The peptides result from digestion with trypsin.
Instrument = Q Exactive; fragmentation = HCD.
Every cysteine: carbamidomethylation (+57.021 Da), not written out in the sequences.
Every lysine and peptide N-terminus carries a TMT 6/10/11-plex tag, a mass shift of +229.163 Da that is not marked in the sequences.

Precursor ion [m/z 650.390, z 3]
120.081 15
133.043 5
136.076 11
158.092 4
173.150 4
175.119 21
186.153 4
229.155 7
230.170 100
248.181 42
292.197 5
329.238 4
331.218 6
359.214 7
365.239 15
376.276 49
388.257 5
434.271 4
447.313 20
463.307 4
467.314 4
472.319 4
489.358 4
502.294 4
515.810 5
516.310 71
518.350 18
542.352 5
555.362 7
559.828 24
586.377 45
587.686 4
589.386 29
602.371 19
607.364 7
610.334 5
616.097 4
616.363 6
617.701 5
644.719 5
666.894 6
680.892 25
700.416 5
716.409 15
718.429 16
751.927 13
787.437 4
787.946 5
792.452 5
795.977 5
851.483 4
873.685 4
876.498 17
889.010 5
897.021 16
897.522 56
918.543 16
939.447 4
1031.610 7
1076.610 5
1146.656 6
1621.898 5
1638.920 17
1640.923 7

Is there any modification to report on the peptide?
No, there is none to report.

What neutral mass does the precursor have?
1948.148 Da, from (m/z − 1.00728) × 3.

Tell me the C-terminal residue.
K, lysine.

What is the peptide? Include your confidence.
1) ESKLDSLEAAAK | 99%

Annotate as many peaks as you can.
mz,ion
230.170,whole tag
331.218,a1
359.214,b1
376.276,y1
447.313,y2
516.310,b5^2+
518.350,y3
559.828,b6^2+
586.377,KLD internal
589.386,y4
607.364,b7-H2O^2+
616.363,b7^2+
644.719,precursor-NH3^3+
680.892,b8^2+
700.416,y5-H2O
716.409,b9^2+
718.429,y5
751.927,b10^2+
787.437,b11^2+
787.946,b11^2+ 13C
795.977,y11^2+
918.543,y7
1031.610,b5
1146.656,y9

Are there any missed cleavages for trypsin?
The enzyme failed to cut after K3, giving a count of 1.

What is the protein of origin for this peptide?
Myosin light chain kinase, smooth muscle (MYLK, Q15746), residues 282 to 293.

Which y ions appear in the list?
y1, y2, y3, y4, y5, y7, y9 and y11.

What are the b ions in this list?
b1, b5, b6, b7, b8, b9, b10 and b11.